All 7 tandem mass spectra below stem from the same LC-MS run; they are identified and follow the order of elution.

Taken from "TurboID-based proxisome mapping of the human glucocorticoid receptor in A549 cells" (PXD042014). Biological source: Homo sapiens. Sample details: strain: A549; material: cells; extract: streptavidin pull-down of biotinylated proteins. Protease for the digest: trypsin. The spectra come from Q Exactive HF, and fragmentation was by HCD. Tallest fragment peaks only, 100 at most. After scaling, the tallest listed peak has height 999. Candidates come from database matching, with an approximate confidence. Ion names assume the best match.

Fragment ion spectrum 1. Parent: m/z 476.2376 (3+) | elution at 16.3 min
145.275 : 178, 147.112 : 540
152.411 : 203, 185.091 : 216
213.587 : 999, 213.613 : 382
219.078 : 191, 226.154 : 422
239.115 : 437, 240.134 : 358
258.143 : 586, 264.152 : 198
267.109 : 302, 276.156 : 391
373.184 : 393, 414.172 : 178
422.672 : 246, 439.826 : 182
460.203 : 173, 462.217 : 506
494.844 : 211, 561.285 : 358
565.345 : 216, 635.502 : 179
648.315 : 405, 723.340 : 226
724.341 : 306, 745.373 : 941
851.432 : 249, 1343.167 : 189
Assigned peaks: 147.112 -> y1+; 185.091 -> PS internal; 219.078 -> b2+; 226.154 -> PK internal; 239.115 -> HT internal; 258.143 -> y2-H2O+; 276.156 -> y2+; 373.184 -> y7++; 462.217 -> y4+; 561.285 -> y5+; 648.315 -> y6+; 745.373 -> y7+
What it could be: {"AM[Oxidation]HTPKPSVGEEK": "firm"}

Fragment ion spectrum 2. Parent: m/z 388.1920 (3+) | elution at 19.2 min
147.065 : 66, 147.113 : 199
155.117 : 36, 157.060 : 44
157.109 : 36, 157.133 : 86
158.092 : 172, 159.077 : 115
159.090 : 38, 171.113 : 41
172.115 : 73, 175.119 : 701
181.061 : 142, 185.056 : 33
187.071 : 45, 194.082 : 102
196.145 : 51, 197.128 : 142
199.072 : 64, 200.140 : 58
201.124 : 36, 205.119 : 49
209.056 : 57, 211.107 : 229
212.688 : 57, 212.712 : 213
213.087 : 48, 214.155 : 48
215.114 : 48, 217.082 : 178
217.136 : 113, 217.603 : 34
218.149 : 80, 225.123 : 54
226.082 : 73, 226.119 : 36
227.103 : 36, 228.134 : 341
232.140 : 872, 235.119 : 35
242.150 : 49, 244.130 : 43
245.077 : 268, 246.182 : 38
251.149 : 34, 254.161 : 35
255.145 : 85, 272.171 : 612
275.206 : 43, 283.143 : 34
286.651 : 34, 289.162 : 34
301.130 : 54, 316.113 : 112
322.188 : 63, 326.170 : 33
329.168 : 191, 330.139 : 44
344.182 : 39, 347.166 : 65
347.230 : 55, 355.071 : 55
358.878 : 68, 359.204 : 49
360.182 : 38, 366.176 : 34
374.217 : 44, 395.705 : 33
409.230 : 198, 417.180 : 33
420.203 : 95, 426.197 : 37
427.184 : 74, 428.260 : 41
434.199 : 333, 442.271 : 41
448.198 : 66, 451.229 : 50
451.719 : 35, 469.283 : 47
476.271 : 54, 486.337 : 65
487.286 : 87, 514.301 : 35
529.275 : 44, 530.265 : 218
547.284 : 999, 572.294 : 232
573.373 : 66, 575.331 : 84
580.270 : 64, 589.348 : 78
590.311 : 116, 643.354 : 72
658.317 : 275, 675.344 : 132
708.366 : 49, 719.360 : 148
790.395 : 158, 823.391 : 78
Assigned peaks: 157.109 -> y1-H2O+; 158.092 -> y1-NH3+; 175.119 -> y1+; 205.119 -> y3++; 226.119 -> b2-H2O+; 227.103 -> b2-NH3+; 244.130 -> b2+; 254.161 -> y2-H2O+; 255.145 -> y2-NH3+; 272.171 -> y2+; 286.651 -> y4++; 316.113 -> DEA internal; 360.182 -> y5++; 395.705 -> y6++; 409.230 -> y3+; 426.197 -> b4-H2O+; 427.184 -> b4-NH3+; 448.198 -> FYH internal; 572.294 -> y4+; 719.360 -> y5+; 790.395 -> y6+
What it could be: {"KDEAFYHPR": "firm"}

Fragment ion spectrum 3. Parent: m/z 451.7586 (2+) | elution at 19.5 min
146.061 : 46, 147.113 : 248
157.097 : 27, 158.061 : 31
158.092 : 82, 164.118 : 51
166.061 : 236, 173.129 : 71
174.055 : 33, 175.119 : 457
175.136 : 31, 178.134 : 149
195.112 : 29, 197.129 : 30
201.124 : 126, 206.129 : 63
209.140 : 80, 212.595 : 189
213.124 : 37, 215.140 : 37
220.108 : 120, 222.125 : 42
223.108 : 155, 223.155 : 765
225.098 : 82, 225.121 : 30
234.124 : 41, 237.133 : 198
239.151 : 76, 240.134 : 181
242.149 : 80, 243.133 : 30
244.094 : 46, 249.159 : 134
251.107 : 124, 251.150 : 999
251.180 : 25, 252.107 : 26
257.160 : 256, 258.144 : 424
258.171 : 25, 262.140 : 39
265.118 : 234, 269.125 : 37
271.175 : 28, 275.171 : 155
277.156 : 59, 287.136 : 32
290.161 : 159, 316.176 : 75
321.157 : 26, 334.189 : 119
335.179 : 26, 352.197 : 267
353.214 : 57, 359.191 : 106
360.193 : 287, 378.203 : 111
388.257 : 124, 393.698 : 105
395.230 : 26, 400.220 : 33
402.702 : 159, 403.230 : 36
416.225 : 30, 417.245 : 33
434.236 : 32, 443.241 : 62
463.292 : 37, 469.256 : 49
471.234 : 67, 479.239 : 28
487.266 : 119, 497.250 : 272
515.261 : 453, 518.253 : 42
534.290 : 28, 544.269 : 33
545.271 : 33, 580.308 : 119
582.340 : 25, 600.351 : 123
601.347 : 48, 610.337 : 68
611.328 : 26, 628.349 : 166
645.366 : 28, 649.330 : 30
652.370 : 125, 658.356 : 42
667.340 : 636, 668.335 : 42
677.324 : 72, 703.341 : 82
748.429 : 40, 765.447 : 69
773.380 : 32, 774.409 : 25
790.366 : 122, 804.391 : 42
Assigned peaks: 147.113 -> y1+; 223.155 -> a2+; 251.150 -> b2+; 257.160 -> y2-H2O+; 258.144 -> y2-NH3+; 275.171 -> y2+; 334.189 -> b3-H2O+; 352.197 -> b3+; 360.193 -> LTY-H2O internal; 378.203 -> LTY internal; 388.257 -> y3+; 443.241 -> prec-NH3++; 487.266 -> a4+; 497.250 -> b4-H2O+; 515.261 -> b4+; 534.290 -> y4-NH3+; 600.351 -> a5+; 610.337 -> b5-H2O+; 628.349 -> b5+; 652.370 -> y5+; 748.429 -> y6-NH3+; 765.447 -> y6+
What it could be: {"HLTYIQK": "firm"}

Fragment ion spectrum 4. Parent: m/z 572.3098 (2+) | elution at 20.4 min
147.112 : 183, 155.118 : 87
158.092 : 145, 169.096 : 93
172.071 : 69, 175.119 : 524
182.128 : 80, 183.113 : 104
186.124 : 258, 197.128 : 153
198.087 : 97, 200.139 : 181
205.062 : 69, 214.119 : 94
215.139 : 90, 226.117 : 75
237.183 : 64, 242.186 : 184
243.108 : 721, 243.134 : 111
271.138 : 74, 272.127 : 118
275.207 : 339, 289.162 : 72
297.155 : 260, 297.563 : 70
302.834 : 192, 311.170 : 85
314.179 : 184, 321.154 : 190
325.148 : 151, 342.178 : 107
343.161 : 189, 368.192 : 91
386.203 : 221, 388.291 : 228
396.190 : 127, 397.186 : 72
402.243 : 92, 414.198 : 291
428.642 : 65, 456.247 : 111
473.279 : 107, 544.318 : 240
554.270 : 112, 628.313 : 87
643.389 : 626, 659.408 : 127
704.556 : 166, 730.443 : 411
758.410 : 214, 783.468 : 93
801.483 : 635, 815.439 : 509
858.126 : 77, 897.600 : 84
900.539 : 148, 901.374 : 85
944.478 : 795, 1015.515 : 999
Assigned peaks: 147.112 -> y1+; 182.128 -> b2-H2O+; 183.113 -> b2-NH3+; 200.139 -> b2+; 275.207 -> y2+; 311.170 -> b3-H2O+; 314.179 -> QGK internal; 368.192 -> b4-H2O+; 386.203 -> b4+; 397.186 -> PNQG internal; 758.410 -> y7+; 815.439 -> y8+; 944.478 -> y9+; 1015.515 -> y10+
What it could be: {"KAEGSPNQGKK": "firm"}

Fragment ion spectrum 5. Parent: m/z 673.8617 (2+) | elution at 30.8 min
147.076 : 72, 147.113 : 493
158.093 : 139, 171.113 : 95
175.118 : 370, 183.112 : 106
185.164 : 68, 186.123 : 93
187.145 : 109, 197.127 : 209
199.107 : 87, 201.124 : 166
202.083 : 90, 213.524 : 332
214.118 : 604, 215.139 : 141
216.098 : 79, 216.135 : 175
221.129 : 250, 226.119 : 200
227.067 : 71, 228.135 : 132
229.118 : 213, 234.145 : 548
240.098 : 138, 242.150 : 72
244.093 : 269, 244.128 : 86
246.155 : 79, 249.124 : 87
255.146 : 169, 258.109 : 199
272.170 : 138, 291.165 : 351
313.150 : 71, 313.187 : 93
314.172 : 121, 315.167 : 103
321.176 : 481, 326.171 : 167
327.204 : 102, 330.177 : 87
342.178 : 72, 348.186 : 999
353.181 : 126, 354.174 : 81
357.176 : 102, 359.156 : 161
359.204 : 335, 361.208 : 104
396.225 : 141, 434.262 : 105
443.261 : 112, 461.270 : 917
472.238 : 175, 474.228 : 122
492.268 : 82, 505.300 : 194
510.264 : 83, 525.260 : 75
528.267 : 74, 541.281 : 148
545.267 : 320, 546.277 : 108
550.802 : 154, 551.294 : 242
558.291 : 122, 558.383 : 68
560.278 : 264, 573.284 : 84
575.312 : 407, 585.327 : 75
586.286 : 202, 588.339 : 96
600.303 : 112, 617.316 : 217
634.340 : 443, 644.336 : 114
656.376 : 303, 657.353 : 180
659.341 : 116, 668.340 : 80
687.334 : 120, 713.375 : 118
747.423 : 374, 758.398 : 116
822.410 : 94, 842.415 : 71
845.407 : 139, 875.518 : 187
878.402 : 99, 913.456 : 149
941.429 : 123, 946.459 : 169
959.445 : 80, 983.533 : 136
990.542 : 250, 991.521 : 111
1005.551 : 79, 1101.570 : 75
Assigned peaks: 147.113 -> y1+; 201.124 -> a2+; 216.135 -> y2-H2O+; 229.118 -> b2+; 234.145 -> y2+; 314.172 -> IEA internal; 321.176 -> y3+; 348.186 -> b6-H2O++; 357.176 -> b3+; 434.262 -> y4+; 505.300 -> y5+; 550.802 -> y10-H2O++; 551.294 -> y10-NH3++; 600.303 -> b5+; 617.316 -> y11++; 634.340 -> y6+; 713.375 -> b6+; 747.423 -> y7+; 842.415 -> b7+; 875.518 -> y8+; 913.456 -> b8+; 990.542 -> y9+; 1101.570 -> y10-NH3+
What it could be: {"LDQDKIEALSSK": "firm"}

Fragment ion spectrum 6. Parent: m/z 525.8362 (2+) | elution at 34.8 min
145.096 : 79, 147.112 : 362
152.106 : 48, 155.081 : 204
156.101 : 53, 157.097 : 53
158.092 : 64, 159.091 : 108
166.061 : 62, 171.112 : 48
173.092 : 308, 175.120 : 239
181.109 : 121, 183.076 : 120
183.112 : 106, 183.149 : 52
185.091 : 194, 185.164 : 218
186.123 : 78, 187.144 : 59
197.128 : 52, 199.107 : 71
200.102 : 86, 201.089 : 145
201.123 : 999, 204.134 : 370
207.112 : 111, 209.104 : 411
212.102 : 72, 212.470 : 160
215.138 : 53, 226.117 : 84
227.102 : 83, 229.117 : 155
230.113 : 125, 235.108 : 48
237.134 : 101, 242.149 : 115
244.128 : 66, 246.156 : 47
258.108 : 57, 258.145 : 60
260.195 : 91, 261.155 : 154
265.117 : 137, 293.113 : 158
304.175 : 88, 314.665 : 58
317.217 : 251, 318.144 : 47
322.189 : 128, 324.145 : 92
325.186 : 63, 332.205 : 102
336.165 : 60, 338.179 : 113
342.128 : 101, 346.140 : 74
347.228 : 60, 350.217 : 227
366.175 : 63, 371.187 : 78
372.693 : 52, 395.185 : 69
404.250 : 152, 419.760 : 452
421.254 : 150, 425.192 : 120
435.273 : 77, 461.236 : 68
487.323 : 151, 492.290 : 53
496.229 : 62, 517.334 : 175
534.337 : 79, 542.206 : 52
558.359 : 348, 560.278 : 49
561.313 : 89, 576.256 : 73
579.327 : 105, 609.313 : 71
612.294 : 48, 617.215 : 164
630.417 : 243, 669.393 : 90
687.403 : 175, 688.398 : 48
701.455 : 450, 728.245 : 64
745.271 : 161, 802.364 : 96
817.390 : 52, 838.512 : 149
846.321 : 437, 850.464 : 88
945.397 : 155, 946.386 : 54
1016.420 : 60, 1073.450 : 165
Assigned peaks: 147.112 -> y1+; 185.164 -> a2+; 258.145 -> IGS internal; 260.195 -> y2+; 322.189 -> HAI internal; 332.205 -> b3-H2O+; 347.228 -> y3+; 350.217 -> b3+; 404.250 -> y4+; 419.760 -> y8++; 421.254 -> b4+; 435.273 -> HAII internal; 517.334 -> y5+; 534.337 -> b5+; 630.417 -> y6+; 701.455 -> y7+; 838.512 -> y8+
What it could be: {"LVHAIIGSLK": "firm"}

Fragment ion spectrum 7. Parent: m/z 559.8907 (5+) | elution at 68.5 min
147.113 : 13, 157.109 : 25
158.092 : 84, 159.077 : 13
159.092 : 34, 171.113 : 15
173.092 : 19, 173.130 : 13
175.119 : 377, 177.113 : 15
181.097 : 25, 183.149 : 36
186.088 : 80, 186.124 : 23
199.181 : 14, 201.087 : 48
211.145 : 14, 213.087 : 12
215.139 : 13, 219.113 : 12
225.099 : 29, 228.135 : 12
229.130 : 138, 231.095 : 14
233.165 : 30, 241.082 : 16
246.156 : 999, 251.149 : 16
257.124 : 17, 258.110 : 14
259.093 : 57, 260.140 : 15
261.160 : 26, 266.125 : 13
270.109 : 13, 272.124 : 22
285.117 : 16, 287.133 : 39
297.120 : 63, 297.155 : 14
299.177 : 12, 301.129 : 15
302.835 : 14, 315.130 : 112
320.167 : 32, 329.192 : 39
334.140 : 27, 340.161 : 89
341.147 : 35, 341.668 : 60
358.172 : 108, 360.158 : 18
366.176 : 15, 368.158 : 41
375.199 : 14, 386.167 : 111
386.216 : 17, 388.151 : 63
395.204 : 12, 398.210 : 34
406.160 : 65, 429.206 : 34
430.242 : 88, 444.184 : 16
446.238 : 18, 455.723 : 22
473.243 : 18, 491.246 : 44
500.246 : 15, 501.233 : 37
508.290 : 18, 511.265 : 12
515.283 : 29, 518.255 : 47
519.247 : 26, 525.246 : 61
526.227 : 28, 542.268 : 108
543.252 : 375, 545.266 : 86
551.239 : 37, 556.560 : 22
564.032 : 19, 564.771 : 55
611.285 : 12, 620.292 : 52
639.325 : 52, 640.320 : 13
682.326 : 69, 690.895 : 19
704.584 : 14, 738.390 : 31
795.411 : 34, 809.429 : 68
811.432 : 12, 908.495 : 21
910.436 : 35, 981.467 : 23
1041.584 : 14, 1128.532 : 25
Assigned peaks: 157.109 -> y1-H2O+; 158.092 -> y1-NH3+; 175.119 -> y1+; 231.095 -> a2+; 241.082 -> b2-H2O+; 259.093 -> b2+; 329.192 -> y3+; 334.140 -> FAD internal; 341.668 -> y6++; 366.176 -> DLH internal; 388.151 -> b3-H2O+; 398.210 -> y7++; 406.160 -> b3+; 430.242 -> y4+; 446.238 -> AVQF internal; 455.723 -> y8++; 491.246 -> y9++; 501.233 -> b4-H2O+; 511.265 -> PIYH internal; 519.247 -> b4+; 545.266 -> y5+; 564.771 -> y10++; 620.292 -> y11-NH3++; 639.325 -> PIYHQ internal; 682.326 -> y6+; 738.390 -> PIYHQV internal; 795.411 -> y7+; 910.436 -> y8+; 981.467 -> y9+; 1128.532 -> y10+
What it could be: {"EEFLIPIYHQVAVQFADLHDTPGR": "firm"}